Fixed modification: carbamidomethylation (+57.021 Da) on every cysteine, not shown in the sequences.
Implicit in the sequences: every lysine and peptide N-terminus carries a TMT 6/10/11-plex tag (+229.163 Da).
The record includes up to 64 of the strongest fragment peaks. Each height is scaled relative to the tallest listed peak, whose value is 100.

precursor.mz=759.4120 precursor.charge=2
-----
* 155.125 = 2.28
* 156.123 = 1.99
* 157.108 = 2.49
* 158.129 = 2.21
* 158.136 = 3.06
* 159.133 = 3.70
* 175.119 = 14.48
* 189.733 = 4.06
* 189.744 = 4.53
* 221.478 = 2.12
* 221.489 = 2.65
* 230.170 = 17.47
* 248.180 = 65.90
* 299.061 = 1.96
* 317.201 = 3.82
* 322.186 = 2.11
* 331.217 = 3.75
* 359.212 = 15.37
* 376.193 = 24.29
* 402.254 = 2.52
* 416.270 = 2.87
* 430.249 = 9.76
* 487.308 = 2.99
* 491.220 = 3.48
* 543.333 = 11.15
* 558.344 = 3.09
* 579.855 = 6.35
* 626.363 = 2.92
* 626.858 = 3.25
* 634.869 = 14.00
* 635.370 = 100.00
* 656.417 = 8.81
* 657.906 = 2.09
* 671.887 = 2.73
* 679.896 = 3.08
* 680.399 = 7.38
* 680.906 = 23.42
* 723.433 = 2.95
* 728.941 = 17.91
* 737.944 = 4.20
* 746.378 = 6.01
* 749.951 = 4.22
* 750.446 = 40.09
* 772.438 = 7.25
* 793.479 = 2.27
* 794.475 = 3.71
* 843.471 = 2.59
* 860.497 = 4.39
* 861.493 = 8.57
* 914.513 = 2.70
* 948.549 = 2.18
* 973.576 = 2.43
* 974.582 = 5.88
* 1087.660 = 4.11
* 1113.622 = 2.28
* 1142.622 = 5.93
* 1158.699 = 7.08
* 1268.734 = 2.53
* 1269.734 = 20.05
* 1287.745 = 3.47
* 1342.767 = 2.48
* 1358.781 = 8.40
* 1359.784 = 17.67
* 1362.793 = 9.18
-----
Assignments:
- y1-18, 157.11
- y1, 175.12
- intact tag, 230.17
- b1, 317.20
- y3, 376.19
- b2, 416.27
- b3, 487.31
- y4, 491.22
- b4, 558.34
- y7, 746.38
- b6, 772.44
- b7, 843.47
- b8, 914.51
- b10, 1142.62
Putative peptide: SVAAVDAALN[+0.9840]SNR
Confidence in the match: strong
Modified residues: deamidation on N10
Molecular formula: C60[13C]4H109N18[15N]O23
Theoretical neutral mass: 1516.8048 Da
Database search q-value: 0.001
Observed mass: 1516.809 Da

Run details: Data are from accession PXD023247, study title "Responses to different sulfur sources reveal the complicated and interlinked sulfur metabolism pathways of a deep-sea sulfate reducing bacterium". The sample was taken from Oceanidesulfovibrio marinus. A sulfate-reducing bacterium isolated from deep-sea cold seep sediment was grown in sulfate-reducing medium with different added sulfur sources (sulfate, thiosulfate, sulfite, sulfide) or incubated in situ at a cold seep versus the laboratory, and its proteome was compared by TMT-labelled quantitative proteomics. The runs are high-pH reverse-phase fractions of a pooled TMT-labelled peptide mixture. Experimental condition: run type: fraction series; strain: CS1; material: cells. Proteins were digested with trypsin. Fragmentation: HCD; instrument: Q Exactive Plus.